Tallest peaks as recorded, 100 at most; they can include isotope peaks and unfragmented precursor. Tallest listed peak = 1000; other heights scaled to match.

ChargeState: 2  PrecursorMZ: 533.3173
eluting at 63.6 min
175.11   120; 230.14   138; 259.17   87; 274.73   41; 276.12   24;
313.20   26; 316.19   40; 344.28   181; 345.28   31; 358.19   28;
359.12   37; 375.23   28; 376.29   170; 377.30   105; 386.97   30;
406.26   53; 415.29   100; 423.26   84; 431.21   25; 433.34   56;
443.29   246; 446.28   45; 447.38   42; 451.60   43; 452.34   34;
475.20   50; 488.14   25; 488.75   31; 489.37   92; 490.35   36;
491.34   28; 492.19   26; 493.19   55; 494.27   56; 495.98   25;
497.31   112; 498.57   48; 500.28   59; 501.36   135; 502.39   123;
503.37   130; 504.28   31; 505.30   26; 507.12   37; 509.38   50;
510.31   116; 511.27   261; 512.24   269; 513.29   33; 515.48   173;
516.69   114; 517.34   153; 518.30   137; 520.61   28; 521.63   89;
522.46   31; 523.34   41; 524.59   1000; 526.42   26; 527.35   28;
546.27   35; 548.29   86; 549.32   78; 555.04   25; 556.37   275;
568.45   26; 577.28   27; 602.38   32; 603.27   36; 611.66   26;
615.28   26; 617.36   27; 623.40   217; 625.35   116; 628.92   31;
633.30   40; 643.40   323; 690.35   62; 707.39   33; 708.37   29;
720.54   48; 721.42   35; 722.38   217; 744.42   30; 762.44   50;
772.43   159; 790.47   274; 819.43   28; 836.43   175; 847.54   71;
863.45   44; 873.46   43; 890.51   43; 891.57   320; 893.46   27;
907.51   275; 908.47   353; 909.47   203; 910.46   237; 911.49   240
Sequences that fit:
- [TMT6plex]-NVLSFTR, probability 99%
Monoisotopic mass: 1064.6181 Da
Precursor mass error: +1.8 ppm
Intensity explained: 40%
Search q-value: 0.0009
Protein match: 52 kDa repressor of the inhibitor of the protein kinase (THAP12, O43422)
Fragment assignments: 175.11 is y1 | 259.17 is y2-NH3 | 276.12 is y2 | 316.19 is a1 | 344.28 is b1 | 406.26 is y3-NH3 | 415.29 is a2 | 423.26 is y3 | 443.29 is b2 | 510.31 is y4 | 524.59 is p-H2O(2+) | 556.37 is b3 | 623.40 is y5 | 625.35 is b4-H2O | 643.40 is b4 | 722.38 is y6 | 772.43 is b5-H2O | 790.47 is b5 | 873.46 is b6-H2O | 891.57 is b6

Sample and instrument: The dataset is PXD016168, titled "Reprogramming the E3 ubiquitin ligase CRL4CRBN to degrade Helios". Sample species: Homo sapiens. Recorded for this sample: run type: fraction series; strain: Jurkat; material: cells; health: T-cell acute lymphoblastic leukemia cell line; time: 4 hours; tmt channels: vehicle (DMSO) x3, ALV1 1 µM, ALV2 1 µM; fraction: 5. Protease used: trypsin. Tandem mass spectra were obtained on Orbitrap Fusion Lumos by means of CID fragmentation. MS2 resolution: low (0.5 m/z tolerance).